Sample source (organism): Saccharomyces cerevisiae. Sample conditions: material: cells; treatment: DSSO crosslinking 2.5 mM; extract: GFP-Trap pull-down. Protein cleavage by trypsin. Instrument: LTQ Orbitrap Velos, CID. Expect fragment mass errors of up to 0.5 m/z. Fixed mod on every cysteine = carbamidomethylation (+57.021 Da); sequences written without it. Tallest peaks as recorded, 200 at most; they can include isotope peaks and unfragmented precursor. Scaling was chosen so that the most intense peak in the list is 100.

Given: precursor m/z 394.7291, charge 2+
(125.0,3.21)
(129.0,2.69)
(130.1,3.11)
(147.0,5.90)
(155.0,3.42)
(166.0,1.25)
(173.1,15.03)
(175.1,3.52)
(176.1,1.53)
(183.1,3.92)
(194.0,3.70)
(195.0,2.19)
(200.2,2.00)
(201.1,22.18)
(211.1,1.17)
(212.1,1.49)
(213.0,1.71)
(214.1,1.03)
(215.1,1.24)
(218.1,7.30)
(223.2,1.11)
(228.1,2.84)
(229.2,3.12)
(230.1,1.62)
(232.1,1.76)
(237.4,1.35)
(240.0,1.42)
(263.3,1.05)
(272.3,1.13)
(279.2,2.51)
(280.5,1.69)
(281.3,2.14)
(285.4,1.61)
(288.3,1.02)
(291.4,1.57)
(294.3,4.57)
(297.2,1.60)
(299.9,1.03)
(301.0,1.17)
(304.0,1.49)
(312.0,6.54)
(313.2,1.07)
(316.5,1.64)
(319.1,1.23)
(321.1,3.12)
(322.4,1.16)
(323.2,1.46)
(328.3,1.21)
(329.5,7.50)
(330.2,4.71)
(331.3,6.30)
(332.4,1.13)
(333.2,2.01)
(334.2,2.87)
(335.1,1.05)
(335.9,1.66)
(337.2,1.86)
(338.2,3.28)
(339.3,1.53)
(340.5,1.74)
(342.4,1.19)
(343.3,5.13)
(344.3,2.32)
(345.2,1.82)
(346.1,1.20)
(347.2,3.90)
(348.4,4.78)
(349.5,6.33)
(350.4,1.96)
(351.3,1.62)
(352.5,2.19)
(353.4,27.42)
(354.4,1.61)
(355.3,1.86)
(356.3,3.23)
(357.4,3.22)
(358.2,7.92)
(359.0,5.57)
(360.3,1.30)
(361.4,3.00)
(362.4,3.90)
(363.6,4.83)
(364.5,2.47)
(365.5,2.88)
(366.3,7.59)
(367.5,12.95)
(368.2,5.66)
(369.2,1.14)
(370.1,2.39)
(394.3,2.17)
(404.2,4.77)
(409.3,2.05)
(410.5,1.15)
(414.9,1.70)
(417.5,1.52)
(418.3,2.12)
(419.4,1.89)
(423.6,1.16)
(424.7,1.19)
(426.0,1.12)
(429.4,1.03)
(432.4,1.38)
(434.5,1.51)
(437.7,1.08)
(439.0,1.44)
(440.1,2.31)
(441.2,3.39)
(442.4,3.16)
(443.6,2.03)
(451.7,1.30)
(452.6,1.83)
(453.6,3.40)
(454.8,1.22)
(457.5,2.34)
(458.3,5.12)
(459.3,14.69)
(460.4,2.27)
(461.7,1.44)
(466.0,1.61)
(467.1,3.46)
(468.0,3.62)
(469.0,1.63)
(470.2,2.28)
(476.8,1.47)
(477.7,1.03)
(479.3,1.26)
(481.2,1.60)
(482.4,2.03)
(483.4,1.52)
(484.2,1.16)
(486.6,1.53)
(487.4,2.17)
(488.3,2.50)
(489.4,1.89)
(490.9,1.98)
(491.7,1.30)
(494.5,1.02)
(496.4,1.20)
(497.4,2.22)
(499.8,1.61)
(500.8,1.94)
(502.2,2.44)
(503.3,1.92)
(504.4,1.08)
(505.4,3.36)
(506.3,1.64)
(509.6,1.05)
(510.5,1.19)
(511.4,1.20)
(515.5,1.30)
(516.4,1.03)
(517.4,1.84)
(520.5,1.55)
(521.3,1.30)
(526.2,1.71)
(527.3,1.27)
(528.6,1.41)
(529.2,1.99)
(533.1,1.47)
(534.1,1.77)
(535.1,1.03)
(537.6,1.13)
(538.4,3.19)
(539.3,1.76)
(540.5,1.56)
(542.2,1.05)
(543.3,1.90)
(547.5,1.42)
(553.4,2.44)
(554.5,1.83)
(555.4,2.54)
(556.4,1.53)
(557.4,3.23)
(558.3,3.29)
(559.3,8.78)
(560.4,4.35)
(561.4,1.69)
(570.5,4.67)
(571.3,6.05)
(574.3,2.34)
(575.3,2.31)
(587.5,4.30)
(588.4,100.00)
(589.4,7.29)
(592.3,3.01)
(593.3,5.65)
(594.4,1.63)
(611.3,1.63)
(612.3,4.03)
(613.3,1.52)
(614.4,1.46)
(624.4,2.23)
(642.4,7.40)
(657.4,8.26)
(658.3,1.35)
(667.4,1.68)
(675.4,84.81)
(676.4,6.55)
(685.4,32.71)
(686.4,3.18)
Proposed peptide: LSEQLAK
How sure: confident
Modified residues: none
Chemical formula: C34H61N9O12
Theoretical neutral mass: 787.4440 Da
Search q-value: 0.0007
Protein's organism: Saccharomyces cerevisiae
Assignments: 588.4 [y5], 675.4 [y6], 201.1 [b2], 173.1 [a2], 459.3 [y4], 657.4 [y6-18], 642.4 [b6], 218.1 [y2], 589.4 [y5 isotope], 676.4 [y6 isotope], 331.3 [y3], 458.3 [b4], 330.2 [b3], 183.1 [b2-18], 460.4 [y4 isotope], 658.3 [y6-18 isotope]